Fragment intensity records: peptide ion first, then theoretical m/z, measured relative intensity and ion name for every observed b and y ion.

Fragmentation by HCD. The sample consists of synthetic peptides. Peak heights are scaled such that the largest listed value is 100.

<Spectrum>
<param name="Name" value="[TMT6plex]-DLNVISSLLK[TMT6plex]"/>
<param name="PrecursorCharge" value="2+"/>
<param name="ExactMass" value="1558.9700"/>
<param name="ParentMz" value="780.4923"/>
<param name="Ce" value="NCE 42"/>
<mz_values>345.197 376.276 458.281 489.360 572.324 602.444 671.393 689.476 776.508 784.477 871.509 889.592 958.541 988.660 1071.625 1102.703 1184.709 1215.787</mz_values>
<intensity_values>73 49 27 27 100 11 57 15 33 27 13 19 11 5 6 5 4 3</intensity_values>
<ann>"b1" "y1" "b2" "y2" "b3" "y3" "b4" "y4" "y5" "b5" "b6" "y6" "b7" "y7" "b8" "y8" "b9" "y9"</ann>
</Spectrum>

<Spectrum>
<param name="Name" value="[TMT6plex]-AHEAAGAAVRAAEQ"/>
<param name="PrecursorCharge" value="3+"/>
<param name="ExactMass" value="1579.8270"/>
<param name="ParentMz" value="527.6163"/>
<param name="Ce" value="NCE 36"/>
<mz_values>147.076 219.637 284.158 301.207 319.677 355.195 383.706 419.224 438.266 454.743 567.309 574.294 582.328 617.846 638.346 653.365 673.363 709.383 717.886 744.400 766.405 815.437 872.458 943.496 1014.533</mz_values>
<intensity_values>11 20 100 8 91 20 37 8 35 2 9 4 2 2 5 3 7 2 8 13 2 7 19 12 4</intensity_values>
<ann>"y1" "b2++" "b3++" "b1" "b4++" "b5++" "b6++" "b7++" "b2" "b8++" "b3" "y5" "b10++" "b11++" "b4" "b12++" "y6" "b5" "b13++" "y7" "b6" "y8" "y9" "y10" "y11"</ann>
</Spectrum>

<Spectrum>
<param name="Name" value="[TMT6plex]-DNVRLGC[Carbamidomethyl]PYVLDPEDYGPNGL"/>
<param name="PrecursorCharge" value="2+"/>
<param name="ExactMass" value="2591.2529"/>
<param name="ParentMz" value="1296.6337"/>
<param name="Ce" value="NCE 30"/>
<mz_values>345.197 400.219 457.241 620.304 702.369 714.410 735.331 758.911 816.424 884.515 929.472 961.426 986.985 1044.546 1068.517 1076.453 1097.028 1202.576 1231.086 1288.606 1304.662 1403.730 1516.814 1631.841 1972.964</mz_values>
<intensity_values>13 23 22 14 6 5 4 6 100 3 10 79 61 7 13 4 16 11 10 23 4 7 8 72 5</intensity_values>
<ann>"b1" "y4" "y5" "y6" "b10++" "b4" "y7" "b11++" "b12++" "b6" "b14++" "y9" "b15++" "b7" "b16++" "y10" "b17++" "b19++" "b20++" "y12" "b9" "b10" "b11" "b12" "b15"</ann>
</Spectrum>

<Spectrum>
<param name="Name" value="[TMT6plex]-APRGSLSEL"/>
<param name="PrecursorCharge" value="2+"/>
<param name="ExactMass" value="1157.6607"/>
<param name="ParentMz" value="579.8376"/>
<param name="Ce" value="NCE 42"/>
<mz_values>132.102 261.145 301.207 306.195 348.177 349.711 398.260 406.253 449.769 514.290 554.361 698.415 811.499 858.468 898.531 1027.573</mz_values>
<intensity_values>38 6 100 15 9 19 6 15 25 60 9 6 4 44 4 6</intensity_values>
<ann>"y1" "y2" "b1" "b4++" "y3" "b5++" "b2" "b6++" "b7++" "b8++" "b3" "b5" "b6" "y8" "b7" "b8"</ann>
</Spectrum>

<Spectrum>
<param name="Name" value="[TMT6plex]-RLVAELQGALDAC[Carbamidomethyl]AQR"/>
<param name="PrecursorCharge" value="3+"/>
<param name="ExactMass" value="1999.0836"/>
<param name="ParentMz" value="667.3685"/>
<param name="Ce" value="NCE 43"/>
<mz_values>175.119 193.639 250.181 299.716 303.178 335.234 374.215 386.271 399.755 456.297 499.355 520.327 534.245 548.837 584.356 598.424 605.282 640.898 669.461 698.411 720.309 733.930 798.503 833.393 904.431 911.588 961.452 1039.646 1089.511 1096.668 1167.705 1202.595</mz_values>
<intensity_values>41 10 5 7 6 13 12 31 100 18 3 31 13 36 14 5 69 2 8 12 32 2 36 13 6 9 22 1 4 3 1 1</intensity_values>
<ann>"y1" "b1++" "b2++" "b3++" "y2" "b4++" "y3" "b1" "b5++" "b6++" "b2" "b7++" "y4" "b8++" "b9++" "b3" "y5" "b10++" "b4" "b11++" "y6" "b12++" "b5" "y7" "y8" "b6" "y9" "b7" "y10" "b8" "b9" "y11"</ann>
</Spectrum>

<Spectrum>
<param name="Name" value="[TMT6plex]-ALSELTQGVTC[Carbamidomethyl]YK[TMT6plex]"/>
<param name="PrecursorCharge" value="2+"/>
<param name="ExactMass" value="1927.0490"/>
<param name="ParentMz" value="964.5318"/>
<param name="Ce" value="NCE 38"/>
<mz_values>301.207 376.276 414.291 501.323 539.339 630.366 699.370 743.450 800.417 844.498 899.486 956.507 972.556 1029.578 1084.566 1128.646 1185.614 1229.694 1298.698 1389.724 1427.740 1514.772 1627.856</mz_values>
<intensity_values>100 58 56 35 30 79 27 36 38 19 7 31 12 18 10 9 15 3 7 1 3 5 2</intensity_values>
<ann>"b1" "y1" "b2" "b3" "y2" "b4" "y3" "b5" "y4" "b6" "y5" "y6" "b7" "b8" "y7" "b9" "y8" "b10" "y9" "b11" "y10" "y11" "y12"</ann>
</Spectrum>

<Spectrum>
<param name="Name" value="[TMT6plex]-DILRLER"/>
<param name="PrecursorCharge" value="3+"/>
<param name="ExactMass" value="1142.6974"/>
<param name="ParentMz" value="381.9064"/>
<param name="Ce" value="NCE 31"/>
<mz_values>175.119 209.126 287.177 304.162 343.719 345.197 364.237 400.261 417.246 420.779 458.281 485.300 571.365 686.431</mz_values>
<intensity_values>38 3 5 15 6 67 24 100 38 4 65 24 14 1</intensity_values>
<ann>"y1" "y3++" "y4++" "y2" "y5++" "b1" "b4++" "y6++" "y3" "b5++" "b2" "b6++" "b3" "y5"</ann>
</Spectrum>